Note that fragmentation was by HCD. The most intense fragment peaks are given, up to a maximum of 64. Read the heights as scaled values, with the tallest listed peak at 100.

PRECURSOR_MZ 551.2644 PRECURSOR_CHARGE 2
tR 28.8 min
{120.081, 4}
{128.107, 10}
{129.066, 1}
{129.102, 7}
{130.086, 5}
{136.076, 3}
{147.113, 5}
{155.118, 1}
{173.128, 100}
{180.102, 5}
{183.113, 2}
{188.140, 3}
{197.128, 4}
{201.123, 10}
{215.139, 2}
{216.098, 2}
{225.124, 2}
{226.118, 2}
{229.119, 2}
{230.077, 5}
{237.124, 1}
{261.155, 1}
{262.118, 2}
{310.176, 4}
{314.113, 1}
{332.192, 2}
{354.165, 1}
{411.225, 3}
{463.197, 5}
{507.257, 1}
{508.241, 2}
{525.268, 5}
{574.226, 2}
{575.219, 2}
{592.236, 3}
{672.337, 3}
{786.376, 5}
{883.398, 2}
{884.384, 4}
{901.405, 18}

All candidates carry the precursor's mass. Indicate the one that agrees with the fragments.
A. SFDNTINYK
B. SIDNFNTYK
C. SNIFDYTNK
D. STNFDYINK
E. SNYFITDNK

It's B: SIDNFNTYK.

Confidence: 0.99
Labelled peaks: imm F (120.081), y1-H2O (129.102), y1-NH3 (130.086), imm Y (136.076), y1 (147.113), a2 (173.128), b2-H2O (183.113), b2 (201.123), NT internal (216.098), ID internal (229.119), DN internal (230.077), NF internal (262.118), y2 (310.176), y3 (411.225), y4-H2O (507.257), y4-NH3 (508.241), y4 (525.268), y5 (672.337), y6 (786.376), y7-H2O (883.398), y7-NH3 (884.384), y7 (901.405)